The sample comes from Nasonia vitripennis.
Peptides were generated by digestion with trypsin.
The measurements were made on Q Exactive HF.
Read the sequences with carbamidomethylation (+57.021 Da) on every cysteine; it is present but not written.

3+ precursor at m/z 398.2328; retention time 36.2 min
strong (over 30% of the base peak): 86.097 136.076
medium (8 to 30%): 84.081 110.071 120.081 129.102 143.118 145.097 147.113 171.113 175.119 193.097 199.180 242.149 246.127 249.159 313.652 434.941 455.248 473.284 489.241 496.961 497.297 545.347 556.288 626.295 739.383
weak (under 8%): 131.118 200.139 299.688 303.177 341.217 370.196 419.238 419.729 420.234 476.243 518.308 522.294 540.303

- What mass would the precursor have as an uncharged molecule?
  Taking the proton mass 1.00728 off the m/z and then multiplying by 3 gives 1191.677 Da.

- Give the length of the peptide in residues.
  11 amino acid residues.

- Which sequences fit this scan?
  LGIAVIHGEQR (0.99)

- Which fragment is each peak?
  m/z 86.097: imm(L/I)
m/z 110.071: imm(H)
m/z 143.118: a2
m/z 171.113: b2
m/z 175.119: y1
m/z 242.149: internal-GIA
m/z 303.177: y2
m/z 313.652: y5++
m/z 341.217: internal-GIAV
m/z 370.196: y6++
m/z 419.729: y7++
m/z 455.248: y8++
m/z 489.241: y4
m/z 540.303: y10++
m/z 626.295: y5
m/z 739.383: y6